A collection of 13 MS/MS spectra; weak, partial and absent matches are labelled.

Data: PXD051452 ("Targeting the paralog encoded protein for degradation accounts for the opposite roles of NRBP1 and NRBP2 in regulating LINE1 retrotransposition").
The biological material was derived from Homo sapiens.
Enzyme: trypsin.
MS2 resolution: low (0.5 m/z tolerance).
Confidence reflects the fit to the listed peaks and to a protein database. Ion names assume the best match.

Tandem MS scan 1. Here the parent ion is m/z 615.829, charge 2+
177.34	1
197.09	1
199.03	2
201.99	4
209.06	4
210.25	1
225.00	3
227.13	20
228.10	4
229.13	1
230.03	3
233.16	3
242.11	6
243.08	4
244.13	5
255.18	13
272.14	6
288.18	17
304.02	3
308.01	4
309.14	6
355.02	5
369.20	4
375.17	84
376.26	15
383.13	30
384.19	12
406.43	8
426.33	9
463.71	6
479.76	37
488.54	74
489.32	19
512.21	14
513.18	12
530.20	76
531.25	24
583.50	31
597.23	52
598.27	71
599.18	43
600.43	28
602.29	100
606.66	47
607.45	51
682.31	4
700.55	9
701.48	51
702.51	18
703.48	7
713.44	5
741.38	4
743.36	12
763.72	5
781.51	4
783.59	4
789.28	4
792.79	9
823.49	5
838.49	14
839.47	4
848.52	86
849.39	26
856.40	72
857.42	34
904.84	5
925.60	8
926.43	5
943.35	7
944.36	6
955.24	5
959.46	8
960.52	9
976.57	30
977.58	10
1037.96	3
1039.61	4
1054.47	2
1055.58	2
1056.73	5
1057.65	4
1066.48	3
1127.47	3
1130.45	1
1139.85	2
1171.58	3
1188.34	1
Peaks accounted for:
y2 +LR	288.18
y3 +S	375.17
y5 +NI	602.29
y6 +V	701.48
y7 +M(+15.99)	848.52
y8 +Q	976.57
b2 +(+26.02)-DL	255.18
b3 +Q	383.13
b4 +M(+15.99)	530.20
b6 +VN	743.36
b7 +I	856.40
b8 +S	943.35
y8-NH3	959.46
b4-H2O	512.21
b7-H2O	838.49
b9-NH3	1039.61
a2	227.13
y4 or y8++	488.54
prec-H2O++	606.66
y3 iso1	376.26
b4 iso1	531.25
y6 iso1	702.51
y7 iso1	849.39
b7 iso1	857.42
y8 iso1	977.58
ID: (+26.02)-DLQM(+15.99)VNISLR, 0.65

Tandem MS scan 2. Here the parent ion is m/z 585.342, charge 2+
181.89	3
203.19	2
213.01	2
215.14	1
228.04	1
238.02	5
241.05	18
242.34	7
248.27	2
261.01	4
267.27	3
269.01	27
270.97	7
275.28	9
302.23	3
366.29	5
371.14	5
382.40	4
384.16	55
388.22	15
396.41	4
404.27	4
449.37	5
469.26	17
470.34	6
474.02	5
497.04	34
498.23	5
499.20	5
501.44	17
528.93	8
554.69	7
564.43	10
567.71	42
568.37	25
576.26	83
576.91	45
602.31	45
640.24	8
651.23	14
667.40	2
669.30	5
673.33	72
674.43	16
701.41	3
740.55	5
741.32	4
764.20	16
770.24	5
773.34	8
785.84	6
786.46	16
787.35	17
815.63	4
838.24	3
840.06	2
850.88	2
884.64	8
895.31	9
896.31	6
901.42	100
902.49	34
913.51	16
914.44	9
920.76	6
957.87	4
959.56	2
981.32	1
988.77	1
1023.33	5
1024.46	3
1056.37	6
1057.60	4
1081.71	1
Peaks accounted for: no assignments
ID: no confident match

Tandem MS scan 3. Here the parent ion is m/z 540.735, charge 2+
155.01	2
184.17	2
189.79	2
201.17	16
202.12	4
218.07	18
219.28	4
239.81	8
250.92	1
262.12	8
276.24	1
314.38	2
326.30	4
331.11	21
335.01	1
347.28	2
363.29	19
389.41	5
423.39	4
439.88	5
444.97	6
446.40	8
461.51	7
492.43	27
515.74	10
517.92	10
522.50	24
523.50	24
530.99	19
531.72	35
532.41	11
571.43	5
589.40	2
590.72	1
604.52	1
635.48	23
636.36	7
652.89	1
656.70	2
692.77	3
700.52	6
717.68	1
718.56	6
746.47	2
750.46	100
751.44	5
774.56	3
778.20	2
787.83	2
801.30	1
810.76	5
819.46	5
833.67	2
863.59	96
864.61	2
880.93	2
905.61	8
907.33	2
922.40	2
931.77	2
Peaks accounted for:
y2 +SR	262.12
y3 +T	363.29
y4 +E	492.43
y5 +E(+14.02)	635.48
y6 +D	750.46
y7 +L	863.59
b2 +GC(+57.02)	218.07
b3 +L	331.11
b4 +D	446.40
b5 +E(+14.02)	589.40
b6 +E	718.56
b7 +T	819.46
b2-NH3	201.17
b5-H2O	571.43
b6-H2O	700.52
prec-H2O++	531.72
y5 iso1	636.36
y6 iso1	751.44
y7 iso1	864.61
ID: GC(+57.02)LDE(+14.02)ETSR, 0.90

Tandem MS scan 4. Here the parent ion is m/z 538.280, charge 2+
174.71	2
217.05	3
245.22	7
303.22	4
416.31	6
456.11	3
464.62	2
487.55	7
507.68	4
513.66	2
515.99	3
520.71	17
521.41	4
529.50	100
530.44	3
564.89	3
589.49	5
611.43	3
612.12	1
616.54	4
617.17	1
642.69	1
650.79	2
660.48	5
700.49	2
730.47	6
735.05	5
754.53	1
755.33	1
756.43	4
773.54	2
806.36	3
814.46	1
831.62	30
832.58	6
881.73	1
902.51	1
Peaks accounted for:
y2 +QR	303.22
y4 +AI	487.55
y5 +E	616.54
y6 +N	730.47
y7 +T	831.62
b2 +(+26.02)-FA	245.22
b5 +TNE	589.49
b6 +A	660.48
b7 +I	773.54
b7-NH3	756.43
prec-H2O++	529.50
y7 iso1	832.58
ID: (+26.02)-FATNEAIQR, 0.75

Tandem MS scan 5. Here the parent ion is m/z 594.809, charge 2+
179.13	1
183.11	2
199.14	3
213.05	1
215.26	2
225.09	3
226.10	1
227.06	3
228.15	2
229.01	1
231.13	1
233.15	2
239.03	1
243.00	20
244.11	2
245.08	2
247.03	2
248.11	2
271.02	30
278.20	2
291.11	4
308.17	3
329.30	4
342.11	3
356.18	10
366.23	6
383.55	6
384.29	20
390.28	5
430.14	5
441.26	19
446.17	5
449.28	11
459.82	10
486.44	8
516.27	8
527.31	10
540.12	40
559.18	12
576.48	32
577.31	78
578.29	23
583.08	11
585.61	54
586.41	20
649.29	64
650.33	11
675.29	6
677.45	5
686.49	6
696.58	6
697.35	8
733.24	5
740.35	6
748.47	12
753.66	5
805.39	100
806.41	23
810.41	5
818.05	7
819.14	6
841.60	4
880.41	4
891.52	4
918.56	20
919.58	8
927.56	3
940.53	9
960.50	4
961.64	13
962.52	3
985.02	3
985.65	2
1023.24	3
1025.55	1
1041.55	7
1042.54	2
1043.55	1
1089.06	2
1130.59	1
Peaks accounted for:
y3 +SGK	291.11
y5 +TG	449.28
y7 +AE	649.29
y8 +V	748.47
y9 +G	805.39
y10 +I	918.56
y10++	459.82
y11++ +I	516.27
b2 +(+42.01)-DI	271.02
b3 +I	384.29
b4 +G	441.26
b5 +V	540.12
b7 +AE	740.35
b8 +T	841.60
b3-H2O	366.23
b9-H2O	880.41
a2	243.00
a3	356.18
prec-H2O++	585.61
y7 iso1	650.33
y9 iso1	806.41
y10 iso1	919.58
ID: (+42.01)-DIIGVAETGSGK, 0.85

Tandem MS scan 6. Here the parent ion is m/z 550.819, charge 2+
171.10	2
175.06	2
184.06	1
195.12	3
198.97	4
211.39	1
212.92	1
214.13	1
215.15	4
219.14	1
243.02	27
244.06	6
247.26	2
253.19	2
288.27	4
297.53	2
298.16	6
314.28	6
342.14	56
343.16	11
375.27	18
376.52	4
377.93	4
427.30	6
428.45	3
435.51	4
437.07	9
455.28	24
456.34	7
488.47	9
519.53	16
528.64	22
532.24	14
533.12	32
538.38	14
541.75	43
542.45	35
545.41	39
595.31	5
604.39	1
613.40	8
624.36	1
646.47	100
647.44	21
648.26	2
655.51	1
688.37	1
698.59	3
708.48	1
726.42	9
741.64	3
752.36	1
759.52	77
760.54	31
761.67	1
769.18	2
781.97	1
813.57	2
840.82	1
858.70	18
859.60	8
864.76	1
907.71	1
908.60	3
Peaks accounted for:
y1 +R	175.06
y2 +I	288.27
y3 +S	375.27
y4 +L	488.47
y5 +G	545.41
y6 +T	646.47
y7 +L	759.52
y8 +V	858.70
b2 +(+26.02)-TD	243.02
b3 +V	342.14
b4 +L	455.28
b6 +TG	613.40
b7 +L	726.42
b8 +S	813.57
y7-H2O	741.64
b5-H2O	538.38
b6-H2O	595.31
b9-H2O	908.60
a2	215.15
a3	314.28
a4	427.30
prec-H2O++	541.75
b4 iso1	456.34
y6 iso1	647.44
y7 iso1	760.54
y8 iso1	859.60
ID: (+26.02)-TDVLTGLSIR, 0.85

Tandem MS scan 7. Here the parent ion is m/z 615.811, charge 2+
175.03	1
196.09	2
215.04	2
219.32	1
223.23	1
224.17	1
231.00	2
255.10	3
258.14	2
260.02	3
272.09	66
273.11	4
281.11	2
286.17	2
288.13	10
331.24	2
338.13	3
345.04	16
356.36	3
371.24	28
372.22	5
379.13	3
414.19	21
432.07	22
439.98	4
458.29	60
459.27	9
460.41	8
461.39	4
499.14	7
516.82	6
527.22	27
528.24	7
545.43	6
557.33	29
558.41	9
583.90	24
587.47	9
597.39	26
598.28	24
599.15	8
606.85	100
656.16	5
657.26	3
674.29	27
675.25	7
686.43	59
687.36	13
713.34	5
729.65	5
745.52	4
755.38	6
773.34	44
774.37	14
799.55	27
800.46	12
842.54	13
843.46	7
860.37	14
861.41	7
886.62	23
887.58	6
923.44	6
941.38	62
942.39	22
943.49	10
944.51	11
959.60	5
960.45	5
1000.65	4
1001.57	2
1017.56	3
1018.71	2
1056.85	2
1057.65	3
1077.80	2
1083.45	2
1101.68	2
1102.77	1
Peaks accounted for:
y2 +PR	272.09
y3 +V	371.24
y4 +S	458.29
y5 +V	557.33
y6 +E	686.43
y7 +I	799.55
y8 +S	886.62
y9 +G	943.49
y10 +G	1000.65
y11 +G	1057.65
b2 +(+26.02)-M(+15.99)G	231.00
b3 +G	288.13
b4 +G	345.04
b5 +S	432.07
b7 +IE	674.29
b8 +V	773.34
b9 +S	860.37
y2-NH3	255.10
b5-H2O	414.19
b6-H2O	527.22
b8-H2O	755.38
b10-H2O	941.38
a3	260.02
prec-H2O++	606.85
y3 iso1	372.22
y4 iso1	459.27
b6-H2O iso1	528.24
y5 iso1	558.41
b7 iso1	675.25
y6 iso1	687.36
b8 iso1	774.37
y7 iso1	800.46
b9 iso1	861.41
y8 iso1	887.58
b10-H2O iso1	942.39
y10 iso1	1001.57
ID: (+26.02)-M(+15.99)GGGSIEVSVPR, 0.90

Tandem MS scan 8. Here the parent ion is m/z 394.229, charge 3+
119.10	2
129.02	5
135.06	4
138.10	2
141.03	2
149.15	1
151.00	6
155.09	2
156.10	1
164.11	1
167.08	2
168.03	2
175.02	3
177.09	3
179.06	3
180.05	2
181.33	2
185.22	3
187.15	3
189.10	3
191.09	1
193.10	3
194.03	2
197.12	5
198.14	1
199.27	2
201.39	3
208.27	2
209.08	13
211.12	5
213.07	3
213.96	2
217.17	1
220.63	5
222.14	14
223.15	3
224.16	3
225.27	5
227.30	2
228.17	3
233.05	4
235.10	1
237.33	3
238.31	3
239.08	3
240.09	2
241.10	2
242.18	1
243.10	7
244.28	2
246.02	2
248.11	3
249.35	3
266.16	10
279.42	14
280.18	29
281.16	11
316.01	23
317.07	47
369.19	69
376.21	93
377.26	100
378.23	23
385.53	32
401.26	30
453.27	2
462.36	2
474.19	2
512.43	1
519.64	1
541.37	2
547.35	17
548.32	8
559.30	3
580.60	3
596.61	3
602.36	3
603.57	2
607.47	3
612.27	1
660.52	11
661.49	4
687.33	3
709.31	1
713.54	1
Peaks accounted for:
y1 +R	175.02
b2-H2O	141.03
a3	228.17
y3 or b4	369.19
ID: ASPLGARASPPR at M+1, 0.25

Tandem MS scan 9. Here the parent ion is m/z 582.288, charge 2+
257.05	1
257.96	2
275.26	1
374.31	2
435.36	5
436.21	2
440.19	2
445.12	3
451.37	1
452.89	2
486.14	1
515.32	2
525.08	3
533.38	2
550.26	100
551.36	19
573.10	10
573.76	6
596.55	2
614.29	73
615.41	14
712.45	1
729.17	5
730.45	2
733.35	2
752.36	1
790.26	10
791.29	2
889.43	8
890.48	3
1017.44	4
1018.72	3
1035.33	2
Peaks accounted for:
y3 +VQK	374.31
y5 +PE(+14.02)	614.29
y6 +D	729.17
b3 +RYD	435.36
b4 +D	550.26
b6 +PE(+14.02)	790.26
b7 +V	889.43
b7++	445.12
b8 +Q	1017.44
b4-NH3	533.38
prec-H2O++	573.10
b3 iso1	436.21
b4 iso1	551.36
y5 iso1	615.41
b6 iso1	791.29
b7 iso1	890.48
ID: RYDDPE(+14.02)VQK, 0.85

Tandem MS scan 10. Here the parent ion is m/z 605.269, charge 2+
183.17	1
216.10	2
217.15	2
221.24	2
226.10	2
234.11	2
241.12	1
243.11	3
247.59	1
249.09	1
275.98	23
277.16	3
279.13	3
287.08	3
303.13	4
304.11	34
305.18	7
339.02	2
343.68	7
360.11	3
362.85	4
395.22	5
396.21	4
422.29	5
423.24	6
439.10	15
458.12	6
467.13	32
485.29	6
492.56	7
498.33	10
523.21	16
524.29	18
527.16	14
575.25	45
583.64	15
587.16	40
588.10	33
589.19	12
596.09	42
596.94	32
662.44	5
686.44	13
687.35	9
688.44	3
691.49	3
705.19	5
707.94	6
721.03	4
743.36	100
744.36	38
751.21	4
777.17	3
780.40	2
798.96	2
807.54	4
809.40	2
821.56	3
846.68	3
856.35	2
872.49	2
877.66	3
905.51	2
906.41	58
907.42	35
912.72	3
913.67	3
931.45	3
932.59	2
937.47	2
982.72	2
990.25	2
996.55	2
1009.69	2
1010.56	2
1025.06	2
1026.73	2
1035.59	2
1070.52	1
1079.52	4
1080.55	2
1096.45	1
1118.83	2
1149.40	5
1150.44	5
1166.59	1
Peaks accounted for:
y3 +GYR	395.22
y4 +Q	523.21
y5 +Y	686.44
y5++	343.68
y6 +G	743.36
y7 +Y	906.41
b2 +(+26.02)-NY	304.11
b3 +Y	467.13
b4 +G	524.29
b7 +YQG	872.49
b2-NH3	287.08
a2	275.98
a3	439.10
prec-H2O++	596.09
y6 iso1	744.36
y7 iso1	907.42
ID: (+26.02)-NYYGYQGYR, 0.85

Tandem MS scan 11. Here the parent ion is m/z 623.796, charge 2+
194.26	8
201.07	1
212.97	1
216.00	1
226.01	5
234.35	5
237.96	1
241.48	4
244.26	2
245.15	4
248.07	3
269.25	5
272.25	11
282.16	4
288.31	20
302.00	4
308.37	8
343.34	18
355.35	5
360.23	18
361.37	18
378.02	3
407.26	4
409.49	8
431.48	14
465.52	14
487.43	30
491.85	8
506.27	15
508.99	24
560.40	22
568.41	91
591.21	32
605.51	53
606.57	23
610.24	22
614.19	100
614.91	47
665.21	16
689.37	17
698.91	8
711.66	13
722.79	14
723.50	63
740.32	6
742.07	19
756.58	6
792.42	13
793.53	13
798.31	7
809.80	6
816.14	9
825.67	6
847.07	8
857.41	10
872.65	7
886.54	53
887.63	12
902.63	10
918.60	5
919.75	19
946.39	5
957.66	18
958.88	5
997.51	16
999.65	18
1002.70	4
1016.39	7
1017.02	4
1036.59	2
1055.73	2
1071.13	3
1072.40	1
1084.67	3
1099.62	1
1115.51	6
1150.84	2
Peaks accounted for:
y3 +GQR	360.23
y4 +A	431.48
y5 +E	560.40
y6 +Y	723.50
y7 +Y	886.54
y8 +L	999.65
b4-H2O	506.27
b3-H2O or y3-NH3	343.34
prec-H2O++	614.91
y7 iso1	887.63
ID: GW(+3.99)LYYEAGQR, 0.90

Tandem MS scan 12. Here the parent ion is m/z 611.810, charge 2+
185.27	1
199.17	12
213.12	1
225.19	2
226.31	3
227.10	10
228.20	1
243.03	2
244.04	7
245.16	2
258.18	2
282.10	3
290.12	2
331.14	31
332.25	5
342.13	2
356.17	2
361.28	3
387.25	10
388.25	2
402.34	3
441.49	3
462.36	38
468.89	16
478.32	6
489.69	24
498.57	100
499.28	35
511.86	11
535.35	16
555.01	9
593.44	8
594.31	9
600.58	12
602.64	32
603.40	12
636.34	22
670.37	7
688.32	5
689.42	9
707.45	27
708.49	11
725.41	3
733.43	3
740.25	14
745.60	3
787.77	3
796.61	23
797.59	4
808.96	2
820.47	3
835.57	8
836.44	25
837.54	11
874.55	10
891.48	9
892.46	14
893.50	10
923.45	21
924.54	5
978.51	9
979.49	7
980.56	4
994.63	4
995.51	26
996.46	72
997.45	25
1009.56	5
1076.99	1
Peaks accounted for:
y2 +PK	244.04
y3 +S	331.14
y4 +F	478.32
y5 +G	535.35
y6 +T	636.34
y7 +A	707.45
y8 +Q(+0.98)	836.44
y9 +C(+57.02)	996.46
y9++	498.57
b2 +LI	227.10
b3 +C(+57.02)	387.25
b6 +Q(+0.98)AT	688.32
b8 +GF	892.46
y7-H2O	689.42
y9-H2O	978.51
y9-H2O++	489.69
b6-H2O	670.37
a2	199.17
prec-H2O++	602.64
b3 iso1	388.25
y7 iso1	708.49
y8 iso1	837.54
b8 iso1	893.50
y9 iso1	997.45
ID: LIC(+57.02)Q(+0.98)ATGFSPK, 0.99

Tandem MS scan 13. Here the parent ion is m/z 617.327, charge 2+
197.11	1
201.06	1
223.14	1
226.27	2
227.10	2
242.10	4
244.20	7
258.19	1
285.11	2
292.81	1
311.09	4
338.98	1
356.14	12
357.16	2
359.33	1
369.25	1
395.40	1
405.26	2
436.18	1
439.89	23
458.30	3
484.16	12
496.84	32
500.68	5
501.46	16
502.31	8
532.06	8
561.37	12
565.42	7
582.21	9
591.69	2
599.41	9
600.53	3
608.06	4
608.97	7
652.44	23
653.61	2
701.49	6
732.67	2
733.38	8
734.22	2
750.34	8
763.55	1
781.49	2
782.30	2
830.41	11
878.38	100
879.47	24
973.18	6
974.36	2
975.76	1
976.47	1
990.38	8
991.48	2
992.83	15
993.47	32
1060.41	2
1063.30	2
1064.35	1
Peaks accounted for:
y2 +PK	244.20
y4 +PE(+14.02)	484.16
y6 +PA	652.44
y7 +E	781.49
y8 +P	878.38
y8++	439.89
y9++ +N	496.84
y10 +A	1063.30
b3 +GLA	242.10
b4 +N	356.14
b6 +PE	582.21
b8 +PA	750.34
b10 +PE(+14.02)	990.38
b8-NH3	733.38
b9-NH3	830.41
b4 iso1	357.16
y6 iso1	653.61
b8-NH3 iso1	734.22
y8 iso1	879.47
b10 iso1	991.48
y10 iso1	1064.35
ID: GLANPEPAPE(+14.02)PK, 0.90